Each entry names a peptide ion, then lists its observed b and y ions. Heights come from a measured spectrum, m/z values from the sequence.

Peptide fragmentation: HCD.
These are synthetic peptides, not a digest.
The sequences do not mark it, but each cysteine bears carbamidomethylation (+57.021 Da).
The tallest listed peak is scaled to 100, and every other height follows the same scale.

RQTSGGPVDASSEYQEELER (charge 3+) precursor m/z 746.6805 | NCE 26
966.45	100 <y7>;
449.72	92 <b9^2>;
485.24	70 <b10^2>;
803.39	69 <y6>;
675.33	67 <y5>;
587.29	49 <b6>;
1182.53	49 <y9>;
783.41	47 <b8>;
898.44	47 <b9>;
1095.50	39 <y8>;
304.16	37 <y2>;
528.76	37 <b11^2>;
546.29	37 <y4>;
969.47	37 <b10>;
1269.56	35 <y10>;
342.67	34 <b7^2>;
417.25	34 <y3>;
483.73	31 <y7^2>;
1056.51	29 <b11>;
392.21	25 <b8^2>;
1272.58	25 <b13>;
175.12	22 <y1>;
636.79	18 <b13^2>;
718.33	14 <b14^2>;
591.77	13 <y9^2>;
846.88	13 <b16^2>;
635.28	12 <y10^2>;
911.40	12 <b17^2>;
782.36	11 <b15^2>;
1455.62	10 <y12>;
473.25	9 <b4>;
386.21	8 <b3>;
402.20	8 <y6^2>;
530.27	8 <b5>;
1143.54	8 <b12>;
1340.60	8 <y11>;
728.32	5 <y12^2>;
1435.64	5 <b14>;
285.17	4 <b2>;
548.25	4 <y8^2>;
572.27	4 <b12^2>;
670.80	4 <y11^2>;
967.94	4 <b18^2>;
1032.46	4 <b19^2>;
294.15	2 <b6^2>;
826.38	2 <y14^2>

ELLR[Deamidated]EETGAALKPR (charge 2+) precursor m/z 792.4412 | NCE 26
1071.58	100 <y10>;
272.17	76 <y2>;
671.38	62 <y12^2>;
942.54	52 <y9>;
813.49	46 <y8>;
712.45	42 <y7>;
400.27	39 <y3>;
243.13	37 <b2>;
614.84	35 <y11^2>;
356.22	19 <b3>;
584.39	19 <y5>;
1228.66	15 <y11>;
655.42	12 <y6>;
727.92	10 <y13^2>;
1184.62	9 <b11>;
536.29	6 <y10^2>;
642.35	6 <b5>;
1000.49	5 <b9>;
872.44	4 <b7>;
175.12	2 <y1>;
929.46	2 <b8>;
1312.71	2 <b12>;
1341.75	2 <y12>;
471.77	1 <y9^2>

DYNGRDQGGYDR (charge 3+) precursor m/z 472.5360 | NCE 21
569.26	100 <y10^2>;
512.23	24 <y9^2>;
279.10	10 <b2>;
567.25	7 <y5>;
510.23	3 <y4>;
453.21	2 <y3>;
175.12	1 <y1>;
393.14	1 <b3>

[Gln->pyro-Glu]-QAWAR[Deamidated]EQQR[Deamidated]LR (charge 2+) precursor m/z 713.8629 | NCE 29
369.16	100 <b3>;
830.45	100 <y6>;
701.41	57 <y5>;
440.19	56 <b4>;
175.12	37 <y1>;
288.20	34 <y2>;
573.35	31 <y4>;
445.29	26 <y3>;
987.53	19 <y7>;
597.28	10 <b5>;
1058.57	6 <y8>;
494.27	3 <y7^2>;
529.79	3 <y8^2>

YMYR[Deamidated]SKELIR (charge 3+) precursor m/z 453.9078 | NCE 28
745.46	100 <y6>;
533.31	73 <y8^2>;
598.83	46 <y9^2>;
530.33	24 <y4>;
295.11	19 <b2>;
373.23	14 <y6^2>;
658.42	13 <y5>;
175.12	12 <y1>;
401.29	12 <y3>;
451.77	12 <y7^2>;
288.20	5 <y2>;
902.54	5 <y7>;
329.72	2 <y5^2>

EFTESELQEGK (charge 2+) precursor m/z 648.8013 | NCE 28
790.39	100 <y7>;
1020.48	69 <y9>;
919.44	41 <y8>;
574.32	30 <y5>;
204.13	28 <y2>;
703.36	26 <y6>;
461.24	25 <y4>;
333.18	24 <y3>;
277.12	20 <b2>;
378.17	6 <b3>;
510.75	6 <y9^2>;
147.11	2 <y1>;
584.28	2 <y10^2>

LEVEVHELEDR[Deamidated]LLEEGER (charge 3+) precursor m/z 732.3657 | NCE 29
732.35	100 <y6>;
619.27	58 <y5>;
243.13	38 <b2>;
845.44	34 <y7>;
490.23	28 <y4>;
675.83	20 <b11^2>;
361.18	14 <y3>;
1078.54	11 <b9>;
1193.57	11 <b10>;
949.50	10 <b8>;
976.98	10 <y16^2>;
597.29	9 <b10^2>;
836.41	8 <b7>;
707.37	4 <b6>;
1350.65	4 <b11>;
366.68	3 <y6^2>;
813.39	3 <y13^2>;
862.93	3 <y14^2>;
927.45	3 <y15^2>

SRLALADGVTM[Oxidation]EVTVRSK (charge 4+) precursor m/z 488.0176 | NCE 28
533.78	100 <y9^2>;
541.35	78 <b5>;
669.34	76 <y12^2>;
428.26	69 <b4>;
611.83	49 <y11^2>;
704.86	27 <y13^2>;
590.36	21 <y5>;
784.43	21 <b8>;
818.47	21 <y7>;
483.26	16 <y8^2>;
612.38	15 <b6>;
583.32	14 <y10^2>;
727.41	12 <b7>;
356.19	11 <y9^3>;
689.43	10 <y6>;
147.11	5 <y1>;
306.70	5 <b6^2>;
1066.56	5 <y9>;
357.22	4 <b3>;
390.25	4 <y3>;
489.31	4 <y4>;
271.18	3 <b5^2>;
389.21	3 <y10^3>;
965.51	3 <y8>

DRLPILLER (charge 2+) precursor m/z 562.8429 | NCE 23
505.33	100 <y8^2>;
175.12	13 <y1>;
950.57	6 <b8>;
272.14	5 <b2>;
740.47	5 <y6>;
853.55	4 <y7>;
385.22	2 <b3>;
708.44	2 <b6>;
821.52	2 <b7>;
304.16	1 <y2>

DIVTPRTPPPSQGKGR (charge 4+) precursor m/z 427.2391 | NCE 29
639.36	100 <y12^2>;
493.28	43 <y14^3>;
729.40	42 <y7>;
426.57	35 <y12^3>;
417.26	29 <y4>;
460.26	28 <y13^3>;
632.35	28 <y6>;
229.12	22 <b2>;
545.32	18 <y5>;
689.88	15 <y13^2>;
413.73	9 <y8^2>;
365.20	6 <y7^2>;
462.26	6 <y9^2>;
826.45	6 <y8>;
232.14	3 <y2>;
590.83	3 <y11^2>;
175.12	2 <y1>;
209.13	2 <y4^2>;
273.16	2 <y5^2>;
316.68	1 <y6^2>;
328.19	1 <b3>;
923.51	1 <y9>

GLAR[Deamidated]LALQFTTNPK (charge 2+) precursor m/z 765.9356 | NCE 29
1019.55	100 <y9>;
1132.64	74 <y10>;
948.51	55 <y8>;
835.43	48 <y7>;
707.37	34 <y6>;
244.17	27 <y2>;
171.11	18 <b2>;
242.15	18 <b3>;
560.30	16 <y5>;
358.21	12 <y3>;
459.26	10 <y4>;
399.24	9 <b4>;
512.32	6 <b5>;
645.36	4 <y11^2>;
566.82	2 <y10^2>;
696.44	2 <b7>;
971.57	2 <b9>;
1289.72	2 <y11>;
1360.76	2 <y12>;
147.11	1 <y1>

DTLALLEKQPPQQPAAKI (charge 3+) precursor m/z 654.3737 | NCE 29
949.55	100 <y9>;
475.28	77 <y9^2>;
816.48	63 <y15^2>;
401.20	58 <b4>;
780.96	49 <y14^2>;
330.17	43 <b3>;
1012.57	38 <b9>;
724.42	35 <y13^2>;
514.29	24 <b5>;
852.49	21 <y8>;
217.08	20 <b2>;
627.37	20 <b6>;
260.20	19 <y2>;
667.87	12 <b12^2>;
603.35	8 <y11^2>;
603.84	8 <b11^2>;
1077.61	7 <y10>